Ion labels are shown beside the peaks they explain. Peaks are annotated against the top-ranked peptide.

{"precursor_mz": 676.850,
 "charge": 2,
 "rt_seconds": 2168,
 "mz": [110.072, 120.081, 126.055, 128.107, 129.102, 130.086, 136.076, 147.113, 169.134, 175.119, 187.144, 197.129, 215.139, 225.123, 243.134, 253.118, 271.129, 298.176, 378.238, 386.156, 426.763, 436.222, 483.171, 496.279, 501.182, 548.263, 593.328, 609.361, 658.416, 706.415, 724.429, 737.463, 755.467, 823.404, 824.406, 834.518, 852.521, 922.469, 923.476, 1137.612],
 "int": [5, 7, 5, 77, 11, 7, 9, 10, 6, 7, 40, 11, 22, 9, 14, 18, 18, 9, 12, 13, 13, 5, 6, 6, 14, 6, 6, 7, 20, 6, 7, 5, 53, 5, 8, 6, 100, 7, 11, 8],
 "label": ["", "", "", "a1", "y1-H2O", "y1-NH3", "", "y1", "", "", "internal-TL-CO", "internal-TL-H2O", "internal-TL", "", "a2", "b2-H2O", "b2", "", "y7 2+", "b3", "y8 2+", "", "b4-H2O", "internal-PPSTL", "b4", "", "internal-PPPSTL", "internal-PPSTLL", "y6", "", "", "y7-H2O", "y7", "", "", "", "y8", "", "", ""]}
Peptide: (ac)-LDDDPPPSTLLK 85%
Calculated mass: 1351.6871 Da
Intensity explained: 79%
Cleavages seen: 6 of 11
Organism: Homo sapiens
Measured neutral mass: 1351.685 Da
Order taken from the database: L1-D2, P7-L11

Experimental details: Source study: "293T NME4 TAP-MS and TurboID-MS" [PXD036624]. This one is from Homo sapiens. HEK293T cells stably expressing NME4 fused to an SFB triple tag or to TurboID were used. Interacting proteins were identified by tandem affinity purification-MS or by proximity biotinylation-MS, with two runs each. The sample: strain: HEK293T; material: cells; treatment: bait: NME4. Protein cleavage by trypsin. Instrument and fragmentation method: Q Exactive HF, HCD.